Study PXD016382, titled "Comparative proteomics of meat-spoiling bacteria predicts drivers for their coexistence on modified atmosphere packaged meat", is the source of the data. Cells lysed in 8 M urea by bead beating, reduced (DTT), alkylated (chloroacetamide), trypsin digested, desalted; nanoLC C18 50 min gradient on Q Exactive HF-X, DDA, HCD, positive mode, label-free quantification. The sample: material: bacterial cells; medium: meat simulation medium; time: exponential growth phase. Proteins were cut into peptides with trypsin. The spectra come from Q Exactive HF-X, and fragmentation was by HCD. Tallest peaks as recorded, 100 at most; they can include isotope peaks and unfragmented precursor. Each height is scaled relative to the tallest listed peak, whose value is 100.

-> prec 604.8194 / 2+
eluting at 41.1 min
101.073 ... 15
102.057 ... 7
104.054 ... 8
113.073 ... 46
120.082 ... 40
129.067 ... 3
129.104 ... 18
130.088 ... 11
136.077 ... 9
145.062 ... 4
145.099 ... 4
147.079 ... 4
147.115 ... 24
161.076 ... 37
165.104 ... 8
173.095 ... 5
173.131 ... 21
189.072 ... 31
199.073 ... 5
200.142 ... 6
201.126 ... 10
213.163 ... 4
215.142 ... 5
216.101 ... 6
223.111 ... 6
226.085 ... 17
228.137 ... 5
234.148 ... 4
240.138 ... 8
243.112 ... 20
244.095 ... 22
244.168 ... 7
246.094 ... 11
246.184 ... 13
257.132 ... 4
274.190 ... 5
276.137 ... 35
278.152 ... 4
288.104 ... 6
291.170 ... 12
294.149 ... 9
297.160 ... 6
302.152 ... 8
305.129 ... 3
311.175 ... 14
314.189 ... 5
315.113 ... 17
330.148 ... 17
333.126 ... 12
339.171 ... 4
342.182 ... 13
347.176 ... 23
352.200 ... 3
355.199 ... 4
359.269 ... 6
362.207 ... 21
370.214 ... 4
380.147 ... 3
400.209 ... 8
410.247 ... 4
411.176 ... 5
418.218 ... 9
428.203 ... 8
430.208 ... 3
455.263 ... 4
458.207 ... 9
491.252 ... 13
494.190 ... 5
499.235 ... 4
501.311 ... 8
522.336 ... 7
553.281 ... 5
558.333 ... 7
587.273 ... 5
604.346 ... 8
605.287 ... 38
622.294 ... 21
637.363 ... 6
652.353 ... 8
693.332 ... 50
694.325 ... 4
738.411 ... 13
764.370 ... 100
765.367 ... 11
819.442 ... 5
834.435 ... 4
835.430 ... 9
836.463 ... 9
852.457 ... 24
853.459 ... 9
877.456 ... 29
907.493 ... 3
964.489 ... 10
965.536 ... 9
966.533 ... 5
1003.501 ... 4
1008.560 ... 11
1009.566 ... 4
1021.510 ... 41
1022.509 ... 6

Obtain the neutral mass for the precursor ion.
It is 1207.624 Da, since (m/z − 1.00728) × 2 gives that value.

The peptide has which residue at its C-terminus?
Residue: lysine (K).

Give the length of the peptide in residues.
10 residues.

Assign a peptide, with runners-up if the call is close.
ENINTDYIVK - 99%

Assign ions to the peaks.
852.457 -> y7, 147.115 -> y1, 244.095 -> b2, 129.104 -> y1-H2O, 226.085 -> b2-H2O, 246.184 -> y2, 738.411 -> y6, 130.088 -> y1-NH3, 965.536 -> y8, 853.459 -> y7 iso1, 418.218 -> y7-NH3++, 136.077 -> imm. Y, 835.430 -> y7-NH3, 102.057 -> a1, 522.336 -> y4, 216.101 -> a2, 637.363 -> y5, 359.269 -> y3, 966.533 -> y8 iso1, 339.171 -> b3-H2O

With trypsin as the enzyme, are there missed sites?
No missed sites.